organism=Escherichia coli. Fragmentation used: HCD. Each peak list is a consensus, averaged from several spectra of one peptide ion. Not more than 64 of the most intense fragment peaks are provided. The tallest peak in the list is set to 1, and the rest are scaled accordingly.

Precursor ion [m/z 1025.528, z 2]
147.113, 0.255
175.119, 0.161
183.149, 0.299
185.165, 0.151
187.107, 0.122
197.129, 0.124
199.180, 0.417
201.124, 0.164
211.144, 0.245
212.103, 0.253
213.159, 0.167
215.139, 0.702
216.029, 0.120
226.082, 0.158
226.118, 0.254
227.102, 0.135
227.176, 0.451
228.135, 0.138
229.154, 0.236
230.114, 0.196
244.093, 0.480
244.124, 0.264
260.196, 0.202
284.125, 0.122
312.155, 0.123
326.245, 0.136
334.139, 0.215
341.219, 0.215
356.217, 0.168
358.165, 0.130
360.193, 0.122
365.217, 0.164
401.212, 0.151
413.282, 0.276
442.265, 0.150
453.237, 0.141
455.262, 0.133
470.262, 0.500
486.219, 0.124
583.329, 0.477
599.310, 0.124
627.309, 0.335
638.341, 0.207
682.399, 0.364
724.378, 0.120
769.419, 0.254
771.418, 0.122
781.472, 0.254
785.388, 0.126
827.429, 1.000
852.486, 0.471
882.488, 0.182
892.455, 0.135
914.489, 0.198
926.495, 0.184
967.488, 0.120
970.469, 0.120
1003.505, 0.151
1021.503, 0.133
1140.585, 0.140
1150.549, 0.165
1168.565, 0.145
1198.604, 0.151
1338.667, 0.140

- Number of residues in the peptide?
  Residue count: 18.

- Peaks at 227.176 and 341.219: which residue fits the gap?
  Observed difference: 114.043. Matching residue: asparagine (N). Residue mass: 114.043.

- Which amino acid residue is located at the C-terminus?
  The residue is lysine (K).

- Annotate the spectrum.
  147.113 y1; 199.180 a2; 227.176 b2; 260.196 y2; 334.139 int FEG; 341.219 b3; 442.265 a4; 453.237 b4-17; 470.262 b4; 486.219 int NELE; 769.419 b7; 882.488 b8; 892.455 y8; 1021.503 y9; 1140.585 b10-18; 1150.549 y10-18; 1168.565 y10; 1198.604 b11-17; 1338.667 y12

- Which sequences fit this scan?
  IINELEGIFEGAGW[Trioxidation]NVIK
Match confidence: near certain, 99%
Runners-up: nothing close